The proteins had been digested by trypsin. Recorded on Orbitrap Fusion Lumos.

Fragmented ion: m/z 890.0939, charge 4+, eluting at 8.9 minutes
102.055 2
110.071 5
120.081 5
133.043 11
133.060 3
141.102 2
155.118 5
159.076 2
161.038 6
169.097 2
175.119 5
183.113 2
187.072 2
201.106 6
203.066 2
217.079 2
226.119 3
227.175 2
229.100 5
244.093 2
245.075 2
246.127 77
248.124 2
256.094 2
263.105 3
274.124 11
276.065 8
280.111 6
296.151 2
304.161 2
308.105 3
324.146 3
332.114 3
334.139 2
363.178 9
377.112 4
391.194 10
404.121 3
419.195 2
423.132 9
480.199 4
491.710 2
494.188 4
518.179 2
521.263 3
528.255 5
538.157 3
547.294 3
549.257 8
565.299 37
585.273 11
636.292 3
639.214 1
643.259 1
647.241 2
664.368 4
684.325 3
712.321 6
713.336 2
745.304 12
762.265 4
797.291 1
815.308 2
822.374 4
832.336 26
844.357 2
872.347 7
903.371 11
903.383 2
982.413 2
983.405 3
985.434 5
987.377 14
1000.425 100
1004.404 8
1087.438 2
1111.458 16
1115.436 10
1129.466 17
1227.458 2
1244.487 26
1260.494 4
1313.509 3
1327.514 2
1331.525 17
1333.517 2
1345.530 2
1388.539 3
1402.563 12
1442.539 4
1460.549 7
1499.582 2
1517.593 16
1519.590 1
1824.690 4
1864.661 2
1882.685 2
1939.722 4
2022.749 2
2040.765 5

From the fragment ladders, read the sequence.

Charge 4+ and m/z 890.0939 put the neutral mass of the precursor at 3556.346 Da.

y series read C-terminus first; origin at water plus a proton (19.018):
y1 175.119: +156.101 = R
y2 304.161: +129.042 = E
y3 391.194: +87.033 = S
y4 528.255: +137.061 = H
y5 585.273: +57.018 = G
y6 745.304: +160.031 = C(+57.02)
y7 832.336: +87.032 = S
y8 903.371: +71.035 = A
y9 1000.425: +97.054 = P
y10 1129.466: +129.041 = E
y11 1244.487: +115.021 = D
y12 1331.525: +87.038 = S
y13 1402.563: +71.038 = A
y? 1824.690: +422.127 = a gap that this step does not resolve
y? 1939.722: +115.032 = D
From the final y ion to the whole peptide (MH+): 1617.63 = a gap that this step does not resolve

b ions read from the N-terminal end; the starting point is a proton (1.007):
b2 274.124: +273.117 = a gap that may be C(+57.02) + L/I, or S + W (this step gives no order)
b? 636.292: +362.168 = a gap that this step does not resolve
b? 822.374: +186.082 = W
b? 985.434: +163.060 = Y
b? 1260.494: +275.060 = a gap that may be C(+57.02) + D (this step gives no order)
b? 1388.539: +128.045 = Q
b? 1517.593: +129.054 = E
b? 2040.765: +523.172 = a gap that this step does not resolve

Joining the ladders at b 1517.593 and y 1939.722: 101.05 = T
Joining the ladders at b 2040.765 and y 1824.690: 307.09 = a gap that may be C(+57.02) + F (this step gives no order)
Joining the ladders at b 2040.765 and y 1402.563: 115.03 = D

Partial sequence: [273.117 Da][362.168 Da]WY[275.060 Da]QETD[307.09 Da]DASDEPASC(+57.02)GHSER.

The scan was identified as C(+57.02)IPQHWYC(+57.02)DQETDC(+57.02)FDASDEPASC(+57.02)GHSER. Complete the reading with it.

C(+57.02)I accounts for the 273.117 gap (calc. 273.115).
PQH accounts for the 362.168 gap (calc. 362.170).
C(+57.02)D accounts for the 275.060 gap (calc. 275.058).
C(+57.02)F accounts for the 307.09 gap (calc. 307.099).
The peptide's calculated mass is 3556.345 Da.

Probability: 0.99
Labelled peaks: 102.06: E immonium, 110.07: H immonium, 120.08: F immonium, 133.04: a1, 141.10: internal-PA-CO, 159.08: internal-AS, 169.10: internal-PA, 175.12: y1, 187.07: internal-DA, 203.07: internal-SD, 217.08: internal-TD, 226.12: internal-PQ, 244.09: internal-DQ, 245.08: internal-DE, 246.13: a2, 263.11: internal-FD, 274.12: b2, 276.07: internal-C(+57.02)D, 280.11: internal-C(+57.02)F-CO, 296.15: internal-HW-CO, 304.16: y2, 308.11: internal-C(+57.02)F, 324.15: internal-HW, 334.14: internal-FDA, 363.18: internal-PQH, 377.11: internal-TDC(+57.02), 391.19: y3, 404.12: internal-C(+57.02)DQ, 423.13: internal-DC(+57.02)F, 491.71: y9-H2O++, 528.26: y4, 538.16: internal-DC(+57.02)FD, 549.26: internal-PQHW, 585.27: y5, 636.29: b5, 647.24: y17+++, 712.32: internal-PQHWY, 745.30: y6, 815.31: y7-NH3, 822.37: b6, 832.34: y7, 872.35: internal-PQHWYC(+57.02), 903.37: y8, 982.41: y9-H2O, 983.41: y9-NH3, 985.43: b7, 1000.43: y9, 1111.46: y10-H2O, 1129.47: y10, 1227.46: y11-NH3, 1244.49: y11, 1260.49: b9, 1313.51: y12-H2O, 1331.53: y12, 1388.54: b10, 1402.56: y13, 1499.58: b11-H2O, 1517.59: b11, 1824.69: y16, 1939.72: y17, 2022.75: b15-H2O, 2040.77: b15